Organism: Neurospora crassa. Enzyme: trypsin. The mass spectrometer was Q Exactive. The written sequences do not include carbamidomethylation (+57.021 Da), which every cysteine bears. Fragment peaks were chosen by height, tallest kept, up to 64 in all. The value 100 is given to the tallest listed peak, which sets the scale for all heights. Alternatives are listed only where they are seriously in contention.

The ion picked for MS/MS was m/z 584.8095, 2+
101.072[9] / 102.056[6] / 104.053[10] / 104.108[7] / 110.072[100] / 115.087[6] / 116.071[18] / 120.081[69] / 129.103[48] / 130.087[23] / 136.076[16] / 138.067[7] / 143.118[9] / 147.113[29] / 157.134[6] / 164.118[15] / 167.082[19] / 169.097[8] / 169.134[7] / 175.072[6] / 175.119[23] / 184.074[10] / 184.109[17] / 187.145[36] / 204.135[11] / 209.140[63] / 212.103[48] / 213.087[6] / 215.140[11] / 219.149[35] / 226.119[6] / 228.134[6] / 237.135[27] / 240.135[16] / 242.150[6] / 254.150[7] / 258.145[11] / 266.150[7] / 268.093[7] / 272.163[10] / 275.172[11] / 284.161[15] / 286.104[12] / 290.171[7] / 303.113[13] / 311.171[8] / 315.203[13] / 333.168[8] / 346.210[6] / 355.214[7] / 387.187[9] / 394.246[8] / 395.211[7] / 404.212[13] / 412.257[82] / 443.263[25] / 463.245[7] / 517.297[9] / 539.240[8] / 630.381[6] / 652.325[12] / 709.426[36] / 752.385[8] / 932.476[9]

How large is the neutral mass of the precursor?
Mass (neutral) 1167.604 Da, computed as (m/z − 1.00728) × 2.

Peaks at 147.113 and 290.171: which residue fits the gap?
Between the peaks lies a gap of 143.058, matching glutamate (E) with methylation, for which the residue mass is 143.058.

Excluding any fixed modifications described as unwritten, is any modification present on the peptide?
Yes. Mods: methylation on E9.

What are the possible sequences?
1. HVNGMLLNE(+14.02)K, good

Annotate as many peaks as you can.
104.05: imm M; 110.07: imm H; 129.10: y1-H2O; 130.09: y1-NH3; 147.11: y1; 209.14: a2; 237.14: b2; 272.16: y2-H2O; 290.17: y2; 303.11: internal NGM; 333.17: b3-H2O; 387.19: y3-NH3; 404.21: y3; 517.30: y4; 539.24: b5; 630.38: y5; 652.33: b6; 932.48: y8